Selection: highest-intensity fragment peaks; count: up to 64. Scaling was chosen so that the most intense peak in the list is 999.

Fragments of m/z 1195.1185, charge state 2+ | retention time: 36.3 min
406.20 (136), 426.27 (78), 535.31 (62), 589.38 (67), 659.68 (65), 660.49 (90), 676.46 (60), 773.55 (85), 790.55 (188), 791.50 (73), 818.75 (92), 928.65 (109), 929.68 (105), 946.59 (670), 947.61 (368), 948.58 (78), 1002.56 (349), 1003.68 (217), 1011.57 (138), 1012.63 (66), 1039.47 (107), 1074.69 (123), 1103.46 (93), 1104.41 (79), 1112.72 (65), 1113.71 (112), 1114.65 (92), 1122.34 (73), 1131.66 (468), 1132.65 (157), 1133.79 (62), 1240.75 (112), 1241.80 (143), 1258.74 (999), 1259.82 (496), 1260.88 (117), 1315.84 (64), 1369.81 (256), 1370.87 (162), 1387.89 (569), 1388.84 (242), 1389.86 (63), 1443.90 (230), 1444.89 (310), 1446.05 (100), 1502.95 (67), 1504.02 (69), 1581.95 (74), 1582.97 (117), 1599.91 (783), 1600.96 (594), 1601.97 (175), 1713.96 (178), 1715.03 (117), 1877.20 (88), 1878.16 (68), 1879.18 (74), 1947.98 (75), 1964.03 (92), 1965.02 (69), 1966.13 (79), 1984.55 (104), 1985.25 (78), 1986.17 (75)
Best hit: AIKISYNPDEPSKPSNIESATK (prob. 99%)
Elemental formula: C104H169N27O37
Monoisotopic mass: 2388.2173 Da
Backbone bonds with an ion: 13 of 21
Precursor neutral mass: 2388.222 Da
Annotated peaks:
406.20 136 y4
426.27 78 b4
535.31 62 y5
589.38 67 unknown
659.68 65 unknown
660.49 90 unknown
676.46 60 b6
773.55 85 b7-NH3
790.55 188 b7
791.50 73 unknown
818.75 92 unknown
928.65 109 unknown
929.68 105 unknown
946.59 670 y9
947.61 368 y9 isotope
948.58 78 unknown
1002.56 349 b9
1003.68 217 b9 isotope
1011.57 138 unknown
1012.63 66 unknown
1039.47 107 y19^2
1074.69 123 y10
1103.46 93 y20^2
1104.41 79 unknown
1112.72 65 unknown
1113.71 112 b10-H2O
1114.65 92 unknown
1122.34 73 b21^2
1131.66 468 b10
1132.65 157 b10 isotope
1133.79 62 unknown
1240.75 112 y12-H2O
1241.80 143 y12-NH3
1258.74 999 y12
1259.82 496 y12 isotope
1260.88 117 unknown
1315.84 64 b12
1369.81 256 y13-H2O
1370.87 162 y13-H2O isotope
1387.89 569 y13
1388.84 242 y13 isotope
1389.86 63 unknown
1443.90 230 b13
1444.89 310 unknown
1446.05 100 unknown
1502.95 67 y14
1504.02 69 y14 isotope
1581.95 74 y15-H2O
1582.97 117 unknown
1599.91 783 y15
1600.96 594 y15 isotope
1601.97 175 unknown
1713.96 178 y16
1715.03 117 y16 isotope
1877.20 88 unknown
1878.16 68 unknown
1879.18 74 unknown
1947.98 75 unknown
1964.03 92 y18
1965.02 69 y18 isotope
1966.13 79 unknown
1984.55 104 unknown
1985.25 78 unknown
1986.17 75 unknown

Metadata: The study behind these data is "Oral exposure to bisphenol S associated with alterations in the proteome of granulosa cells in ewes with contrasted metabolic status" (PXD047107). The sample analysed here came from Ovis aries. Experimental condition: strain: Ile-de-France; material: granulosa cells from preovulatory follicles; fraction: gel band 1. Digestion protease: trypsin. Instrument = LTQ Orbitrap Velos. Fragment masses are of low resolution, good to about 0.5 m/z.